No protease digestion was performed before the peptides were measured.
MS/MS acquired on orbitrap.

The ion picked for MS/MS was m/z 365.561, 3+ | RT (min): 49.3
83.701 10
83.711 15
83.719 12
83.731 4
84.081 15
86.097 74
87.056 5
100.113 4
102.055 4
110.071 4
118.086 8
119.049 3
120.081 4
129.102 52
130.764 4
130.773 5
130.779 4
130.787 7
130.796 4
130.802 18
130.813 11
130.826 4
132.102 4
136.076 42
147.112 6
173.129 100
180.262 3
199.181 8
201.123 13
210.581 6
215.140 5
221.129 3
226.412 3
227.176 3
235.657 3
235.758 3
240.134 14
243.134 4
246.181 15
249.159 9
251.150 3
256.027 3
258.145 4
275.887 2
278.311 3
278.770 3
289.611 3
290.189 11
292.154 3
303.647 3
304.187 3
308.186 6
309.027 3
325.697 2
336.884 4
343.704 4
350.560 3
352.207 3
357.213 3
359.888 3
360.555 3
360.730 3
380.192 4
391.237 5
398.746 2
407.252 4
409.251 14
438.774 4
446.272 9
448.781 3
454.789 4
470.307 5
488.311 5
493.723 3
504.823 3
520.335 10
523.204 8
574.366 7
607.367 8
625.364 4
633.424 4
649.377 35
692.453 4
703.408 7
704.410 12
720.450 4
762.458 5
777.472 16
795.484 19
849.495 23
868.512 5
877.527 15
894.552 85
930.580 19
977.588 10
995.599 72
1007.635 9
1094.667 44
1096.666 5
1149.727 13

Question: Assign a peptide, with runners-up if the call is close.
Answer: SLLRHLEKV
How sure: high, 99%

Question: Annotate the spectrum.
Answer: 84.08 immonium K-NH3; 86.10 immonium L/I; 102.06 immonium E; 110.07 immonium H; 118.09 y1; 173.13 a2; 201.12 b2; 235.66 b4++; 246.18 y2; 304.19 b5++; 357.21 y3-H2O; 359.89 precursor-NH3+++; 360.73 b6++; 380.19 internal-HLE; 391.24 y6++; 407.25 internal-LRH; 438.77 y7-H2O++; 470.31 b4; 488.31 y4; 520.34 internal-LLRH; 607.37 b5; 625.36 y5; 692.45 a6; 720.45 b6; 849.50 b7; 877.53 y7-NH3; 894.55 y7; 977.59 b8; 1007.64 y8; 1094.67 precursor

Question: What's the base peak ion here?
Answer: The ion a2 gives the peak at m/z 173.129; it corresponds to the first 2 residues (SL), charge 1+, minus CO.

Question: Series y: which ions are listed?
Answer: y1, y2, y4, y5, y6, y7 and y8.

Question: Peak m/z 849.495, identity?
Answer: m/z 849.495 is labelled b7, which refers to the first 7 residues (SLLRHLE), charge 1+.